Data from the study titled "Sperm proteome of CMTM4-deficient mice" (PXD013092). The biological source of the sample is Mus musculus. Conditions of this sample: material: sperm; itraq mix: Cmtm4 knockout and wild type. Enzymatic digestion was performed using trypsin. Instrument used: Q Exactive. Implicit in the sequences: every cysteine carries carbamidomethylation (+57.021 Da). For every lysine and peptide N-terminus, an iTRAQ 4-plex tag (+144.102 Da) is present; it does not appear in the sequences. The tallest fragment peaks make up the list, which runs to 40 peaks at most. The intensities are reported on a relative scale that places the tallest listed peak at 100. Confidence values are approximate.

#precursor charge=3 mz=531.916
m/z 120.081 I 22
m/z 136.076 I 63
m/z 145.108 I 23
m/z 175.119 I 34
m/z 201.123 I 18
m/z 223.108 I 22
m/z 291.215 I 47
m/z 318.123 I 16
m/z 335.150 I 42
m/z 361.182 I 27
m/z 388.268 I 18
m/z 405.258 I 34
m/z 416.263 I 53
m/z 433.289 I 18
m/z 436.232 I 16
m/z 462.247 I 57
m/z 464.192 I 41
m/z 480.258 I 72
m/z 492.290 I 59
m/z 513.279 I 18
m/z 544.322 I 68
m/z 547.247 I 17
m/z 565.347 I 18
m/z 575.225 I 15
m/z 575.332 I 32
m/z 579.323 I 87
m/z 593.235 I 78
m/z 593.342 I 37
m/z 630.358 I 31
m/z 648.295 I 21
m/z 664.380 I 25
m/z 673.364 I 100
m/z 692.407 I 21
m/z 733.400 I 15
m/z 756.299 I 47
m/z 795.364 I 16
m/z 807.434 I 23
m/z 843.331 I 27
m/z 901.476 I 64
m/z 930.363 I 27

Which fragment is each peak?
175.12 is y1 +R; 335.15 is y2 +C; 464.19 is y3 +E; 593.24 is y4 +E; 756.30 is y5 +Y; 843.33 is y6 +S; 930.36 is y7 +S; 480.26 is b3 +FST; 593.34 is b4 +I; 664.38 is b5 +A; 318.12 is y2-NH3; 575.23 is y4-H2O; 462.25 is b3-H2O; 575.33 is b4-H2O; 733.40 is b6-H2O; 565.35 is a4; 120.08 is immonium F; 136.08 is immonium Y; 145.11 is tag ion

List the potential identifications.
FSTIASSYEECR (prob. 99%)